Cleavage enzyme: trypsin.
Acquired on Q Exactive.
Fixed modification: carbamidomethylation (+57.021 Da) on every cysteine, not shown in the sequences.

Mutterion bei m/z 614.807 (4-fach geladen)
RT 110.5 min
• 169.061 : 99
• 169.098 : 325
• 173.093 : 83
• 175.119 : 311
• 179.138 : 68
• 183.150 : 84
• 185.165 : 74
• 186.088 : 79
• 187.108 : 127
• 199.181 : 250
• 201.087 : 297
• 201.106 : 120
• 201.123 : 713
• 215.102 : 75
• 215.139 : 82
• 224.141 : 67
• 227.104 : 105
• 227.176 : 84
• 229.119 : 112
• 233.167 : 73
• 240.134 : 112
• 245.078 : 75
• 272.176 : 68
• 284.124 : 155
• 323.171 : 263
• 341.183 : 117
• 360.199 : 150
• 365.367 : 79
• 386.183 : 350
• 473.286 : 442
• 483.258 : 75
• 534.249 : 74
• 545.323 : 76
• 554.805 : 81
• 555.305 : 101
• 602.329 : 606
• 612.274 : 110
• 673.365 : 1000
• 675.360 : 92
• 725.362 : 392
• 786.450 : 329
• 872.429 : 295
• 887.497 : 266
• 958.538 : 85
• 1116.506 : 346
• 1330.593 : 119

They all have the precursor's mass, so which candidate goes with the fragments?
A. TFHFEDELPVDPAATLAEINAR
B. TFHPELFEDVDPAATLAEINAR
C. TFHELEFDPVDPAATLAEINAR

Candidate B.

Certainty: 0.99
What each peak is: y6 (673.37), y5 (602.33), y4 (473.29), b6 (725.36), b3 (386.18), b9 (1116.51), y7 (786.45), int. PA (169.10), y1 (175.12), int. AE (201.09), b7 (872.43), y8 (887.50), int. DPA (284.12), y3 (360.20), int. DV-CO (187.11), b11 (1330.59), int. PAAT (341.18), int. PAA (240.13), b5 (612.27), int. PE (227.10), y11-NH3++ (555.31), y9 (958.54), int. AT (173.09), int. TL (215.14), y11-H2O++ (554.81), int. NA (186.09), int. ED (245.08), int. DV (215.10)